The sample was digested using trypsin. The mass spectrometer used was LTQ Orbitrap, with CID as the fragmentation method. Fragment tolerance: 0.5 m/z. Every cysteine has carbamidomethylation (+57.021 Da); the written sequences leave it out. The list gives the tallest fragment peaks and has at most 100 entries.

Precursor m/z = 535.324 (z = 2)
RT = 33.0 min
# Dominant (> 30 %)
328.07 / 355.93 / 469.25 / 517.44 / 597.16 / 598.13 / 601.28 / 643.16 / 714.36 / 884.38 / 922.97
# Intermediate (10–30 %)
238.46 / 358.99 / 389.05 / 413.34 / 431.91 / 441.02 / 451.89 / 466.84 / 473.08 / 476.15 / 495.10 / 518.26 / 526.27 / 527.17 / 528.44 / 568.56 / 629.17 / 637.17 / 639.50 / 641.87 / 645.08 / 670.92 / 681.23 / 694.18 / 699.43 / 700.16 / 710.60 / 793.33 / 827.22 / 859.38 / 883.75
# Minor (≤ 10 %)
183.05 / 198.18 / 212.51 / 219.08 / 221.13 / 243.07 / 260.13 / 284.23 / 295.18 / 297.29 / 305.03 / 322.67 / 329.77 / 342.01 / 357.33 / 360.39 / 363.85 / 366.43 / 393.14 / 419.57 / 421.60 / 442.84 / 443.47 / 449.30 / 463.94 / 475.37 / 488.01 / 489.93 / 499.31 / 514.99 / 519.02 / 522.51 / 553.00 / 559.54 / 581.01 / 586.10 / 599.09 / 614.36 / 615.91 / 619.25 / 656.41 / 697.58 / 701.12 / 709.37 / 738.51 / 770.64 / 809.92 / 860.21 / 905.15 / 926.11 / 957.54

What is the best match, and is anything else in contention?
GGAGLIQNVLK [99%]

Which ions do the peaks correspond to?
- 714.36: y6
- 601.28: y5
- 469.25: b6
- 884.38: y8
- 355.93: b5
- 597.16: b7
- 694.18: b8-NH3
- 358.99: y3
- 526.27: p-H2O++
- 473.08: y4
- 827.22: y7
- 793.33: b9-NH3
- 260.13: y2
- 342.01: y3-NH3